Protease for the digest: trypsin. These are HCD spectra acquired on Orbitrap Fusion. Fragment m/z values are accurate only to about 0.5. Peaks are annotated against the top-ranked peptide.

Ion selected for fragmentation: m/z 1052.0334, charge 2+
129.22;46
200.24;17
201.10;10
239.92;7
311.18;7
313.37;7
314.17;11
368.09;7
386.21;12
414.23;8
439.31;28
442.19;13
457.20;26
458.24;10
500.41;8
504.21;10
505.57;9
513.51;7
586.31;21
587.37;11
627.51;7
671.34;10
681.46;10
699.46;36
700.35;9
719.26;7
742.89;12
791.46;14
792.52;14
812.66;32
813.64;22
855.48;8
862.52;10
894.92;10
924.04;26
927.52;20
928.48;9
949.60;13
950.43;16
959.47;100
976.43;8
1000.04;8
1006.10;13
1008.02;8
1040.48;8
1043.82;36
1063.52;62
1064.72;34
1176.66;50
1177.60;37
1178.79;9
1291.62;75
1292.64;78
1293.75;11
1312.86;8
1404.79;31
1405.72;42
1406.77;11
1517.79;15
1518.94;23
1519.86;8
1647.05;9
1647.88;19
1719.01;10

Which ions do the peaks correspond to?
368.09 (b4-H2O), 386.21 (b4), 439.31 (b5-H2O), 457.20 (b5), 458.24 (b5 13C), 504.21 (y4), 586.31 (b6), 587.37 (b6 13C), 671.34 (a7), 681.46 (b7-H2O), 699.46 (b7), 700.35 (b7 13C), 791.46 (y7), 812.66 (b8), 862.52 (y8), 927.52 (b9), 928.48 (b9 13C), 949.60 (y9), 959.47 (y18^2), 1040.48 (b10), 1063.52 (y10), 1176.66 (y11), 1177.60 (y11 13C), 1291.62 (y12), 1312.86 (b13), 1404.79 (y13), 1517.79 (y14)

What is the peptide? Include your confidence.
ADAKAELIDINSASAEELSR
Est. probability: 99%

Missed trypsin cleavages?
1 found, after K4.

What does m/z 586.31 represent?
m/z 586.31 represents b6, namely the first 6 residues (ADAKAE), charge 1+.